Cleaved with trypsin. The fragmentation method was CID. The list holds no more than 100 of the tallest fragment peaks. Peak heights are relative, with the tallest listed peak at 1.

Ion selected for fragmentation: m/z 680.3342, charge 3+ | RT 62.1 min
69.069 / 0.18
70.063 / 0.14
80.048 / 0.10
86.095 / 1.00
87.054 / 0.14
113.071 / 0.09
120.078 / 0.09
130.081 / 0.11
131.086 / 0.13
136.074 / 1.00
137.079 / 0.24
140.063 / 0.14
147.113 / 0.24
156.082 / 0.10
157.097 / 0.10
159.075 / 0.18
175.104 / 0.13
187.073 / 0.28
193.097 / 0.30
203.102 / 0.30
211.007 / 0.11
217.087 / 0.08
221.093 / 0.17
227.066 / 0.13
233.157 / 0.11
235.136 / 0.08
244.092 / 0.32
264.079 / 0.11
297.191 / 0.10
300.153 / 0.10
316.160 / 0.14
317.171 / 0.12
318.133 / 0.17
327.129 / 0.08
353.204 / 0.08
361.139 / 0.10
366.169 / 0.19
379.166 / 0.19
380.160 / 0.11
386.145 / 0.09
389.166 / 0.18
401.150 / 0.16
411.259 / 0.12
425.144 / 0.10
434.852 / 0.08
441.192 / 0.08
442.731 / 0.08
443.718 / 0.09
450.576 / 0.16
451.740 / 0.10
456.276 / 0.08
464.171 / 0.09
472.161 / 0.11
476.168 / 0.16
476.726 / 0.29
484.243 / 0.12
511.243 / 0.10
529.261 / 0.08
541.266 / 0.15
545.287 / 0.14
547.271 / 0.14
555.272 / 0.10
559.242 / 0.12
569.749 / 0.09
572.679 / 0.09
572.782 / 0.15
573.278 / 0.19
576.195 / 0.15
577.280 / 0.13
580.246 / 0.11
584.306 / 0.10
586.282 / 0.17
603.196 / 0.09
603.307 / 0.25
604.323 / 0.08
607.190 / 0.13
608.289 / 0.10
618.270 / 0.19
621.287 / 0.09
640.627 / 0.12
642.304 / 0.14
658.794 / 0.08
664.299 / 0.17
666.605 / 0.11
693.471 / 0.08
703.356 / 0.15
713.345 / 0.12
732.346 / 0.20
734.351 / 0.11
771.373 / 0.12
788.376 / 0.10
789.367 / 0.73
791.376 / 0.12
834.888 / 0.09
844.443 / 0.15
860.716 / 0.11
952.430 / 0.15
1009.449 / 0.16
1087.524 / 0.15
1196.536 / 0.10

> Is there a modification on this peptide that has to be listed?
No, nothing to report.

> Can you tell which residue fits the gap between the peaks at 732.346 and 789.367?
A difference of 57.021 is observed; it matches glycine (G), residue mass 57.021.

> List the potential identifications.
  TTDALASAIGEGYGEDGGNIK	90%

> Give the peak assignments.
mz,ion
86.095,imm. L/I
87.054,imm. N
136.074,imm. Y
137.079,imm. Y isotope
147.113,y1
203.102,b2
244.092,internal-GEG
300.153,internal-DAL
318.133,b3
389.166,b4
476.726,y9²⁺
484.243,b5-H2O
545.287,a6
555.272,b6-H2O
569.749,y11²⁺
573.278,b6
586.282,y6-NH3
603.307,y6
642.304,b7-H2O
713.345,b8-H2O
732.346,y7
771.373,y8-H2O
789.367,y8
844.443,b9
952.430,y9
1009.449,y10
1087.524,b12

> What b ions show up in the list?
b2, b3, b4, b6, b9 and b12.

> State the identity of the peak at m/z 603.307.
m/z 603.307 is identified as y6, representing the last 6 residues (DGGNIK), charge 1+.

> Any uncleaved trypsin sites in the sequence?
None.